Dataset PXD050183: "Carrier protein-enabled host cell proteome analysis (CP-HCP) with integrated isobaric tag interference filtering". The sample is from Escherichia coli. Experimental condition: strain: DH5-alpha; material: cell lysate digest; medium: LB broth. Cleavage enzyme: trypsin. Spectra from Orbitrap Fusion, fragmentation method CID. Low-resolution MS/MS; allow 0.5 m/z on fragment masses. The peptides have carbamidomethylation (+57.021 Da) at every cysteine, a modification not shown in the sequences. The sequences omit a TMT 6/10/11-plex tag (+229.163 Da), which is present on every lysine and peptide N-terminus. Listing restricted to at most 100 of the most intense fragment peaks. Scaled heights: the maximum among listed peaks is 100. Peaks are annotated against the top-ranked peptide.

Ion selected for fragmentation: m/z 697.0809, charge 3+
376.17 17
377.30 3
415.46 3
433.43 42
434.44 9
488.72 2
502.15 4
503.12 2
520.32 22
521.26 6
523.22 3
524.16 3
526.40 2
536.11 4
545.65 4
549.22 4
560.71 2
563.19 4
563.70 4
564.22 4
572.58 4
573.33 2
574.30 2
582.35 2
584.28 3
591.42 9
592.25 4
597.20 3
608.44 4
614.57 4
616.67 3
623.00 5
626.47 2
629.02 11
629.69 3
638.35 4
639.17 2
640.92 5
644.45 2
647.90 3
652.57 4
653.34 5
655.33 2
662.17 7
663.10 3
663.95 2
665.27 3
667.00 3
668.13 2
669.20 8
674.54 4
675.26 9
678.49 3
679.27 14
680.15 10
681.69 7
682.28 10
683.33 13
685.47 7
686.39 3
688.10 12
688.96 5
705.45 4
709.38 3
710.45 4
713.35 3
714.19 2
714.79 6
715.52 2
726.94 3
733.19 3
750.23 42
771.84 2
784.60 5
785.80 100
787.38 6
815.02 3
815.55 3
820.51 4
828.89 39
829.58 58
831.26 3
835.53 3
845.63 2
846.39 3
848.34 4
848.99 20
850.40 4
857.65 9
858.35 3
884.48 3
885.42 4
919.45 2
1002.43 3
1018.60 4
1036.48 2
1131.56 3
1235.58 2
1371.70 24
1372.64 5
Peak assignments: 376.17: y1 +K, 433.43: y2 +G, 520.32: y3 +S, 591.42: y4 +A, 884.48: b6, 629.02: b10++, 750.23: b12++ +EL, 785.80: b13++ +A, 828.89: b14++ +S, 857.65: b15++ +G, 377.30: y1 13C, 434.44: y2 13C, 521.26: y3 13C, 592.25: y4 13C
Likeliest peptide: ILEEAVSTALELASGK - good, 90%
Chemical formula: C87[13C]8H163N19[15N]2O30
Calculated monoisotopic mass: 2088.2084 Da
Error: +6.0 ppm
Backbone bonds with an ion: 6 of 15
Precursor neutral mass: 2088.221 Da
Stretches of unproven order: I1-V6, S7-L10, E11-L12